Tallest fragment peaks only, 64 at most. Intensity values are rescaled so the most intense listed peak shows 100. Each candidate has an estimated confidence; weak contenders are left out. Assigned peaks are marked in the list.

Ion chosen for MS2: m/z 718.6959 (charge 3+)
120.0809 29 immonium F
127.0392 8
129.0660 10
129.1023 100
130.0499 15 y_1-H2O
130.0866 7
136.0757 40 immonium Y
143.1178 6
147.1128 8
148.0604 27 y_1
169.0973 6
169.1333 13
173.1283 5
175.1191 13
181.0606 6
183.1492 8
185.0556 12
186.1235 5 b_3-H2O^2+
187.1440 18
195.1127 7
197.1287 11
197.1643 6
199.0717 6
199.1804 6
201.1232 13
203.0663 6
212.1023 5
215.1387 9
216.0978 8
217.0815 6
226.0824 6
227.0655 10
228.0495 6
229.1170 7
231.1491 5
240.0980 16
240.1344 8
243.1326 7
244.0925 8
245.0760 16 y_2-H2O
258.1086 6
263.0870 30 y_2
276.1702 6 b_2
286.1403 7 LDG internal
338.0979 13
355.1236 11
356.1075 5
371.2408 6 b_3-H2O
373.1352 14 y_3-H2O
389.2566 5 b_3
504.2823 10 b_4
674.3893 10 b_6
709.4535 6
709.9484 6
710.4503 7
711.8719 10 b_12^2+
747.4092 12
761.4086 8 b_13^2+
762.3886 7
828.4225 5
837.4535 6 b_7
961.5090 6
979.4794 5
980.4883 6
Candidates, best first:
1. KFLDGIYVSERNVLEQDE | uncertain, 50%
2. KFLDGIYVSERNVIEQDE | uncertain, 50%
Leucine and isoleucine cannot be told apart here.

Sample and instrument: Enzymatic digestion was performed using trypsin. The instrument was Q Exactive, and the fragmentation method was HCD.